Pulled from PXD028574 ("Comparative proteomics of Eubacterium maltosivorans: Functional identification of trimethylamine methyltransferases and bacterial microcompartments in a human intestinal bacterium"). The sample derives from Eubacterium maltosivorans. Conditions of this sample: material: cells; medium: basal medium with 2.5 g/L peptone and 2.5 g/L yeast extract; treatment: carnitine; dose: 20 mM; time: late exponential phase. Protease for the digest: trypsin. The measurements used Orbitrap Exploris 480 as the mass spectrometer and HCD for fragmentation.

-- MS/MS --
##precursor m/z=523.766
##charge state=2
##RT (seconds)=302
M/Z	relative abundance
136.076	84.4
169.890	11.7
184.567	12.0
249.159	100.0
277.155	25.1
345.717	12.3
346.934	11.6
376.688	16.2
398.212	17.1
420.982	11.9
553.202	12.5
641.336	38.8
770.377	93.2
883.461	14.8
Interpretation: YIESGVHGGK
Assignment confidence: very likely, 90%
Chemical formula: C46H71N13O15 | Monoisotopic mass: 1045.5193 Da | Matched intensity: 84% | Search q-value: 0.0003 | Taxon: Eubacterium maltosivorans | Neutral mass: 1045.517 Da | Residues whose order the peaks leave open: S4-V6, H7-K10
Ions assigned: 249.16 (a2), 770.38 (y8), 136.08 (immonium Y), 641.34 (y7), 277.16 (b2), 398.21 (y4), 376.69 (y8-H2O²⁺), 883.46 (y9)